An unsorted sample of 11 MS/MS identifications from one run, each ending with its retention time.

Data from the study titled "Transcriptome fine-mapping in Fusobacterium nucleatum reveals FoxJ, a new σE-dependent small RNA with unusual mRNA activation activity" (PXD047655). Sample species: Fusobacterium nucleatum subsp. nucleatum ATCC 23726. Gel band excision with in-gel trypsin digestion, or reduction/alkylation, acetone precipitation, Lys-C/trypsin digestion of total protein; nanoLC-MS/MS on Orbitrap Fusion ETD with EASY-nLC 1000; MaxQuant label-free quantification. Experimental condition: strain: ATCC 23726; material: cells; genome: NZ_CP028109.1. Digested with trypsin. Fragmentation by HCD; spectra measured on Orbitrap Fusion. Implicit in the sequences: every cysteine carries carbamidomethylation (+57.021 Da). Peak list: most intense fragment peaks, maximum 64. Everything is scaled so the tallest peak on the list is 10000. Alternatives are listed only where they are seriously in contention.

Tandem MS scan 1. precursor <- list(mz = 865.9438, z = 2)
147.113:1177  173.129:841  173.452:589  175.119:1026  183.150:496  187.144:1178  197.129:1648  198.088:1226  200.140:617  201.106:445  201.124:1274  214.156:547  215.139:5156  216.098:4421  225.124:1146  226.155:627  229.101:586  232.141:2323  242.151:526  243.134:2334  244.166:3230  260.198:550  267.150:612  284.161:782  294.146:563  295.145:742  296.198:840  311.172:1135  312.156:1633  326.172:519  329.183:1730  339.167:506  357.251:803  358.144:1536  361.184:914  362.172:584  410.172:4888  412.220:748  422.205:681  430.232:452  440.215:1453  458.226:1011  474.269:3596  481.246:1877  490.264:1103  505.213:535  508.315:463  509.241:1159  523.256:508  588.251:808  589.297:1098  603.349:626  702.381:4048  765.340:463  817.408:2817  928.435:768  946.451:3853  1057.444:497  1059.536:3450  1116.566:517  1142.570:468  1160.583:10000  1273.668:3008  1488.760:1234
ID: EISQITLEDLDIEGR
Match confidence: 99%
Assigned peaks: y10 at 1160.583, a2 at 215.139, int(SQ) at 216.098, y6 at 702.381, y8 at 946.451, y4 at 474.269, y9 at 1059.536, y11 at 1273.668, y7 at 817.408, b2 at 243.134, y2 at 232.141, int(ISQ) at 329.183, b3-H2O at 312.156, b4-H2O at 440.215, int(IS) at 201.124, y13 at 1488.760, int(SQ-H2O) at 198.088, b2-H2O at 225.124, int(ISQ-H2O) at 311.172, y5 at 589.297, y1 at 175.119, b4 at 458.226, y3 at 361.184, int(IS-CO) at 173.129, y8-H2O at 928.435, int(QI-CO) at 214.156, int(QI) at 242.151, y10-H2O at 1142.570, a4 at 430.232
Recorded at 99.5 min

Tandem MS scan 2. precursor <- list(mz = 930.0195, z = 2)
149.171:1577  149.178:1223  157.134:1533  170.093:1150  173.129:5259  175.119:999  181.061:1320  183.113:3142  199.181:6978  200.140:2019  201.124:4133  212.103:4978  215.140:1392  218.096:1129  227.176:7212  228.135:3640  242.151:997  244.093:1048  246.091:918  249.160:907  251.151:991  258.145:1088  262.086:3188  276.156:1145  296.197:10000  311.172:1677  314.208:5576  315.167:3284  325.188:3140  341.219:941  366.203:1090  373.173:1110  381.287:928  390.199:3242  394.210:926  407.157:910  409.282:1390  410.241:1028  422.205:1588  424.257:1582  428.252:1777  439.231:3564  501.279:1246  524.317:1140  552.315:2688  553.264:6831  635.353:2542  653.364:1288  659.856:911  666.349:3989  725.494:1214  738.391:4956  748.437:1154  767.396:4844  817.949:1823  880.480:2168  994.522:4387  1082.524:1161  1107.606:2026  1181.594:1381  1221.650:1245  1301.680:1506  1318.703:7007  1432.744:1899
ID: ILSINPNINLTIYNEK
Match confidence: 99%
Assigned peaks: b3-H2O at 296.197, b2 at 227.176, y11 at 1318.703, a2 at 199.181, y4 at 553.264, b3 at 314.208, int(LS-CO) at 173.129, int(NP) at 212.103, y6 at 767.396, y8 at 994.522, int(LS) at 201.124, y5 at 666.349, int(IN) at 228.135, int(INPN) at 439.231, int(SIN) at 315.167, y3 at 390.199, int(LS-H2O) at 183.113, int(INP) at 325.188, int(PNINL) at 552.315, y7 at 880.480, y9 at 1107.606, int(IN-CO) at 200.140, y12 at 1432.744, int(LSIN) at 428.252, y11-NH3 at 1301.680, int(LT) at 215.140, b4-H2O at 409.282, int(PNINLT) at 653.364, y10 at 1221.650, y2 at 276.156, y3-NH3 at 373.173, y2-H2O at 258.145, int(NE) at 244.093, int(INL) at 341.219, y11 2+ at 659.856, int(YNE) at 407.157
Recorded at 100.2 min

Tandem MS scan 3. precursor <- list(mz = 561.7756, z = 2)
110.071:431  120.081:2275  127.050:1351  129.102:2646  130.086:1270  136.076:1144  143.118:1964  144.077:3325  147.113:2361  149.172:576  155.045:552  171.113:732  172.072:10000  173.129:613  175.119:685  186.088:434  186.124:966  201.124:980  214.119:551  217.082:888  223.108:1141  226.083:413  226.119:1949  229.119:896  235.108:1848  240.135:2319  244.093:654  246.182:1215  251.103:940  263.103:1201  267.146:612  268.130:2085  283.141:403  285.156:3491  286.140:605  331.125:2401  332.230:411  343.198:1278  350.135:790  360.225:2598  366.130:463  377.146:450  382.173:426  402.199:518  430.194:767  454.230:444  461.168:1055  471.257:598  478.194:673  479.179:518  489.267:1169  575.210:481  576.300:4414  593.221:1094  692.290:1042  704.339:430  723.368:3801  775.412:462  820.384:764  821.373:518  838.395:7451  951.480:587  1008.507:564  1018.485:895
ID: NGIDFSENVK
Match confidence: 99%
Assigned peaks: b2 at 172.072, y7 at 838.395, y5 at 576.300, y6 at 723.368, b3 at 285.156, a2 at 144.077, y1-H2O at 129.102, y3 at 360.225, int(SEN) at 331.125, y1 at 147.113, immonium F at 120.081, b3-NH3 at 268.130, int(GI-CO) at 143.118, int(FS) at 235.108, y3-NH3 at 343.198, y1-NH3 at 130.086, y2 at 246.182, int(DF) at 263.103, y4 at 489.267, int(ID-CO) at 201.124, int(NV-CO) at 186.124, int(ID) at 229.119, int(SE) at 217.082, int(DFS) at 350.135, int(SENV) at 430.194, y7-H2O at 820.384, int(GI) at 171.113, int(FSEN) at 478.194, int(EN) at 244.093, b3-H2O at 267.146, int(GID) at 286.140, y4-H2O at 471.257, y8 at 951.480, y9 at 1008.507, b2-NH3 at 155.045, int(NV) at 214.119, int(DFSE) at 479.179, y7-NH3 at 821.373, b4-H2O at 382.173, int(EN-H2O) at 226.083
Recorded at 60.1 min

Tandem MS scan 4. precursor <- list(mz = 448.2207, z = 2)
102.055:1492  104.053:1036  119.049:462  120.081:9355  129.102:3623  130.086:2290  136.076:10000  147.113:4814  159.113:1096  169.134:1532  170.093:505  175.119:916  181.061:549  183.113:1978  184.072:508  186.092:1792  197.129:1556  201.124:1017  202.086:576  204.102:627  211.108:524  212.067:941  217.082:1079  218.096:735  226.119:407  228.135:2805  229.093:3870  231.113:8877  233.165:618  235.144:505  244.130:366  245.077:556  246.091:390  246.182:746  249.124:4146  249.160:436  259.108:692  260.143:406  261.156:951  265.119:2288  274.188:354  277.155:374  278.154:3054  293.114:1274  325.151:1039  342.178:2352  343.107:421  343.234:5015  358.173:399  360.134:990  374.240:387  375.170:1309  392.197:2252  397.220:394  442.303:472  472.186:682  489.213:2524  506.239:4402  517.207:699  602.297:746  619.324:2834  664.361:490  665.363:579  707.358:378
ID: EFLNNMK
Match confidence: 99%
Assigned peaks: immonium F at 120.081, y1 at 147.113, y4 at 506.239, a2 at 249.124, y1-H2O at 129.102, y2 at 278.154, y5 at 619.324, y4-NH3 at 489.213, int(LNN) at 342.178, y1-NH3 at 130.086, y3 at 392.197, a1 at 102.055, y3-NH3 at 375.170, immonium M at 104.053, int(NNM) at 360.134, y5-NH3 at 602.297, b2-H2O at 259.108, y2-H2O at 260.143
Recorded at 52.8 min

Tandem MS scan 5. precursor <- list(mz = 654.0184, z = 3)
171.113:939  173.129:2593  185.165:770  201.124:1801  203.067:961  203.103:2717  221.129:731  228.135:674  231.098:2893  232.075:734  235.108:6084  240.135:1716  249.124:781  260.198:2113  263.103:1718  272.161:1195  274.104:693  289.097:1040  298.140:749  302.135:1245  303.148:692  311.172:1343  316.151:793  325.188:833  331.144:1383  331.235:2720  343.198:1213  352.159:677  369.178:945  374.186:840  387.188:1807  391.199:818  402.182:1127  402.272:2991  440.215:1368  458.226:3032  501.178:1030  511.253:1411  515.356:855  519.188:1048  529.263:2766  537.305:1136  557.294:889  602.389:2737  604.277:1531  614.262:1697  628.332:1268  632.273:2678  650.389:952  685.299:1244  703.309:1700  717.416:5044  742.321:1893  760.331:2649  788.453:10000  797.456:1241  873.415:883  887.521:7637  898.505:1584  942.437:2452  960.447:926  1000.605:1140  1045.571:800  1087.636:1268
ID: TEACGIAGLSIVADSLAAIK
Match confidence: 99%
Assigned peaks: y8 at 788.453, y9 at 887.521, y7 at 717.416, y4 at 402.272, b2 at 231.098, y6 at 602.389, y3 at 331.235, a2 at 203.103, b6 at 632.273, b8 at 760.331, int(LS-CO) at 173.129, b10-H2O at 942.437, y2 at 260.198, b8-H2O at 742.321, int(ADSL) at 387.188, int(LS) at 201.124, b7 at 703.309, b6-H2O at 614.262, a6 at 604.277, int(CGI) at 331.144, y11 at 1087.636, b3 at 302.135, b7-H2O at 685.299, int(SLAA) at 343.198, int(SLA) at 272.161, y10 at 1000.605, int(ACGI) at 402.182, b5 at 519.188, int(ACG) at 289.097, b5-H2O at 501.178, int(DS) at 203.067, int(GI) at 171.113, b10 at 960.447, b9 at 873.415, y5 at 515.356, int(DSL) at 316.151, int(DSL-H2O) at 298.140, int(AC) at 232.075, int(ADS) at 274.104
Recorded at 131.2 min

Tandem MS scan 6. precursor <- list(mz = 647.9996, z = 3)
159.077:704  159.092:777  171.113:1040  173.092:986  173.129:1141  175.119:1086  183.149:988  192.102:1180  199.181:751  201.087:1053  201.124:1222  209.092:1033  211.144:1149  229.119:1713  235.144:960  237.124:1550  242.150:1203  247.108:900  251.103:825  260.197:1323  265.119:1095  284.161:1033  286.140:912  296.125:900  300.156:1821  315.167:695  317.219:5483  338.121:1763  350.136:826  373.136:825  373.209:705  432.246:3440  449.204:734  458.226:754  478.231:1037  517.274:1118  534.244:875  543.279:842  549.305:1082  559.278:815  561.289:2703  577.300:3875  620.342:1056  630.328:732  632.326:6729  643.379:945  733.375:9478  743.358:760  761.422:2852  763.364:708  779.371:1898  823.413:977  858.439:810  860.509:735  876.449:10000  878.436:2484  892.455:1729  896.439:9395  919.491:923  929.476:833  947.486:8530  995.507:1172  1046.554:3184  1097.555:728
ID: KGEYVALDAVYTAEDGLK
Match confidence: 99%
Assigned peaks: b8 at 876.449, y7 at 733.375, y8 at 896.439, b9 at 947.486, y6 at 632.326, y3 at 317.219, b5 at 577.300, y4 at 432.246, b10 at 1046.554, b7 at 761.422, y5 at 561.289, int(ALD) at 300.156, int(LD) at 229.119, int(YT-CO) at 237.124, y2 at 260.197, int(LD-CO) at 201.124, y9 at 995.507, int(YT) at 265.119, a5 at 549.305, int(AE) at 201.087, int(VA) at 171.113, b4 at 478.231, int(TA) at 173.092, a9 at 919.491, int(DAV) at 286.140, int(YT-H2O) at 247.108, y5-H2O at 543.279, b9-H2O at 929.476, int(GEY) at 350.136, int(AEDG) at 373.136, b8-H2O at 858.439, int(GEYV) at 449.204, b6-H2O at 630.328, b3 at 315.167
Recorded at 91.4 min

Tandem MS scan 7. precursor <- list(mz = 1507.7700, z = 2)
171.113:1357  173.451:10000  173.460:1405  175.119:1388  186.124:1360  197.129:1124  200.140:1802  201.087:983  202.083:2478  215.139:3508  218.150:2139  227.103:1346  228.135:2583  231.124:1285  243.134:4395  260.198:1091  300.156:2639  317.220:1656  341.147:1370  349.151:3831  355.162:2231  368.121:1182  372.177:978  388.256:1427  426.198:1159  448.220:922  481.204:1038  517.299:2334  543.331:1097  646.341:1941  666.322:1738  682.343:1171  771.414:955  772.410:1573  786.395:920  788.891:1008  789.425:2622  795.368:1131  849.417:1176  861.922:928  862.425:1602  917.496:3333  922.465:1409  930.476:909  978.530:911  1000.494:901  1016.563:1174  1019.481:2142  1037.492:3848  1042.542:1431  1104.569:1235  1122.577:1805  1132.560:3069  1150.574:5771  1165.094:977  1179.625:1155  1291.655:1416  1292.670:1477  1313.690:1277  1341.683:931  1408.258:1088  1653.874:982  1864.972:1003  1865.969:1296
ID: EILEGKHDDIPEQAFLYVGTIEEAVAK
Match confidence: 99%
Assigned peaks: b10 at 1150.574, b2 at 243.134, b9 at 1037.492, a2 at 215.139, y9 at 917.496, b10-H2O at 1132.560, int(LEG) at 300.156, b7-H2O at 789.425, y5 at 517.299, int(PEQ) at 355.162, b9-H2O at 1019.481, y2 at 218.150, y6 at 646.341, a10 at 1122.577, y2-H2O at 200.140, y3 at 317.220, b15 2+ isotope at 862.425, y4 at 388.256, b8 at 922.465, y17 isotope at 1865.969, y20 2+ at 1104.569, int(HDD) at 368.121, y10 at 1016.563, int(PEQA) at 426.198, y11 at 1179.625, int(HDDI) at 481.204, y17 at 1864.972, int(IEE) at 372.177, b15 2+ at 861.922
Recorded at 125.3 min

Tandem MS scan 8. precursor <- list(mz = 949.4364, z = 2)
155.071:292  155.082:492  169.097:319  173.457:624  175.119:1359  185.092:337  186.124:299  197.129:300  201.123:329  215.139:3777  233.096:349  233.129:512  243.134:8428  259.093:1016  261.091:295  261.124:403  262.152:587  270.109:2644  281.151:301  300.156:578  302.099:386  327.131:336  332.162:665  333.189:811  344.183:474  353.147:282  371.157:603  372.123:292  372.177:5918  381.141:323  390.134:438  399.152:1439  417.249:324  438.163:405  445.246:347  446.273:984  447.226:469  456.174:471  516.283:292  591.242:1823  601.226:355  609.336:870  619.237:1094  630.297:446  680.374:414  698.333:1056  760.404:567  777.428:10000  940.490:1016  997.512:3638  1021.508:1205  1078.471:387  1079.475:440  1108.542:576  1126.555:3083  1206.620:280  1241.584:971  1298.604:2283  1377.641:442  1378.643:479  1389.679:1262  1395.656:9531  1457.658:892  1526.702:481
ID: LEEMPGDEGYPAYLASR
Match confidence: 99%
Assigned peaks: y7 at 777.428, y13 at 1395.656, b2 at 243.134, b3 at 372.177, a2 at 215.139, y9 at 997.512, y10 at 1126.555, int(PGD) at 270.109, y12 at 1298.604, int(PGDE) at 399.152, y1 at 175.119, int(PGDEGY) at 619.237, y13 2+ at 698.333, int(EE) at 259.093, y8 at 940.490, y4 at 446.273, y11 at 1241.584, y5 at 609.336, y3 at 333.189, int(YPA) at 332.162, y2 at 262.152, y10-H2O at 1108.542, y7-NH3 at 760.404, int(YP-CO) at 233.129, int(PG) at 155.082, y14 at 1526.702, y13-H2O isotope at 1378.643, a3 at 344.183, int(PGDEG) at 456.174, y13-H2O at 1377.641, int(EEM) at 390.134, y6 at 680.374, int(YP) at 261.124, int(GDE) at 302.099, int(EM-CO) at 233.096, int(PAYL) at 445.246, int(PA) at 169.097, int(EM) at 261.091, int(PAYLA) at 516.283, int(EEM-H2O) at 372.123
Recorded at 81.9 min

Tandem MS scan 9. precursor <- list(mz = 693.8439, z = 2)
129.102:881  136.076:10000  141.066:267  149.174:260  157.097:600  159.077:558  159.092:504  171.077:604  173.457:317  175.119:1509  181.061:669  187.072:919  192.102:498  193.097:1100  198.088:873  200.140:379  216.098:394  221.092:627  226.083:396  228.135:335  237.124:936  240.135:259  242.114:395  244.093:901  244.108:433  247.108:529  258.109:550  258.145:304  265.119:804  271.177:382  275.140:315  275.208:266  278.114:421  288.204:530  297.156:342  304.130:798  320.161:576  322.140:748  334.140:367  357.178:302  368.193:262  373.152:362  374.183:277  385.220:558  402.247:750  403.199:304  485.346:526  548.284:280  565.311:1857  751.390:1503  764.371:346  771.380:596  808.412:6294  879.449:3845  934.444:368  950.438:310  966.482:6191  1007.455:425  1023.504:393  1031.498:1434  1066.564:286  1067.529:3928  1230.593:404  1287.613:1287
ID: VGYTSAGWYNLR
Match confidence: 99%
Assigned peaks: immonium Y at 136.076, y6 at 808.412, y8 at 966.482, y9 at 1067.529, y7 at 879.449, y4 at 565.311, y1 at 175.119, y5 at 751.390, y11 at 1287.613, int(GY-CO) at 193.097, int(YT-CO) at 237.124, a2 at 129.102, int(SAG-H2O) at 198.088, int(YT) at 265.119, int(GYT-H2O) at 304.130, y3 at 402.247, int(GYT) at 322.140, int(GY) at 221.092, b2 at 157.097, b3 at 320.161, int(SA) at 159.077, y3-NH3 at 385.220, y2 at 288.204, int(YT-H2O) at 247.108, immonium W at 159.092, int(GW) at 244.108, int(YN) at 278.114, y10 at 1230.593, int(SAG) at 216.098, y2-NH3 at 271.177, int(NL-CO) at 200.140, int(NL) at 228.135, b4-H2O at 403.199, y4-NH3 at 548.284, int(SA-H2O) at 141.066
Recorded at 81.8 min

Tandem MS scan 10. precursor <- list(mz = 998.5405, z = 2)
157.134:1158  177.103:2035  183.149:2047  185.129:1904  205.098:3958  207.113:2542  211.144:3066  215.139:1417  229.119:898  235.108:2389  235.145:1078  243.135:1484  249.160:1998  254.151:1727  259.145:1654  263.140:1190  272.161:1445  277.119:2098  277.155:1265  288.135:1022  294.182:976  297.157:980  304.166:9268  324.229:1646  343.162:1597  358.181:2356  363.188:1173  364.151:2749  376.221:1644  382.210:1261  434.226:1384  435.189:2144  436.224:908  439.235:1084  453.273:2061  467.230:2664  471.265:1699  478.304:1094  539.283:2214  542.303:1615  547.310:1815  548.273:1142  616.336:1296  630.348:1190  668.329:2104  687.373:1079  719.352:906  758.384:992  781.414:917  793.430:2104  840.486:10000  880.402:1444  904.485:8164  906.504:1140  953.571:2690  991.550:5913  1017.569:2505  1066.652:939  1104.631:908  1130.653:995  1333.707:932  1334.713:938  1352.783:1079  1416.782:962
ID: GFVYIANTIIPLM[Oxidation]LATDK
Match confidence: 90%
Assigned peaks: y8-CH4SO at 840.486, b3 at 304.166, y8 at 904.485, b2 at 205.098, y9-CH4SO at 953.571, b4 at 467.230, y9 at 1017.569, int(PLM[Oxidation]) at 358.181, a2 at 177.103, y5 at 547.310, int(IPLM[Oxidation]) at 471.265, int(IIP) at 324.229, int(PLM[Oxidation]LA) at 542.303, y4 at 434.226, y6-CH4SO at 630.348, y3 at 363.188, a4 at 439.235, y13-CH4SO at 1352.783, y10 at 1130.653, y13 at 1416.782, y10-CH4SO at 1066.652
Probably co-isolated: IASFEINDIPLIEYAASK (2+), giving b2 at 185.129, b3 at 272.161, y4 at 376.221, y5 at 539.283, b5 at 548.273, y6 at 668.329, y7 at 781.414, y9 at 991.550, y10 at 1104.631, y12 at 1333.707
Recorded at 124.4 min

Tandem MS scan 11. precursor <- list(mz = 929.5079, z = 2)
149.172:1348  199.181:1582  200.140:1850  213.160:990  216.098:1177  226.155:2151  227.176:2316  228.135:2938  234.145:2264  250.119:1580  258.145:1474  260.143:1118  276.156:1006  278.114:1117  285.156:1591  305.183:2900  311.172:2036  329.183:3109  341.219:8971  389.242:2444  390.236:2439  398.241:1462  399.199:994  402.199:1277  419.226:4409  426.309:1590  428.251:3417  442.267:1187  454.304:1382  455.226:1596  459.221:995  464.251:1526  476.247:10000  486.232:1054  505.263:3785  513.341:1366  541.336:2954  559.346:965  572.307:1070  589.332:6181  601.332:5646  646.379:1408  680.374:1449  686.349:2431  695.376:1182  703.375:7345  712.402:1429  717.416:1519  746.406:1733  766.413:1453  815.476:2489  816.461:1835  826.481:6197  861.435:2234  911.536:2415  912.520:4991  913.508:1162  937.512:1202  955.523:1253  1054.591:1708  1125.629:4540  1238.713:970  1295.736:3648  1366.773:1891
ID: LTNYAGIAVEPKPDNKK
Match confidence: 98%
Assigned peaks: int(GIAV) at 341.219, y7 at 826.481, y5 at 601.332, y10 at 1125.629, y12 at 1295.736, b3 at 329.183, b3-H2O at 311.172, y13 at 1366.773, y9 at 1054.591, int(KPDN) at 455.226, int(PKPDNK) at 680.374, y6-NH3 at 712.402, y8 at 955.523, y8-H2O at 937.512, y11 at 1238.713
Recorded at 52.8 min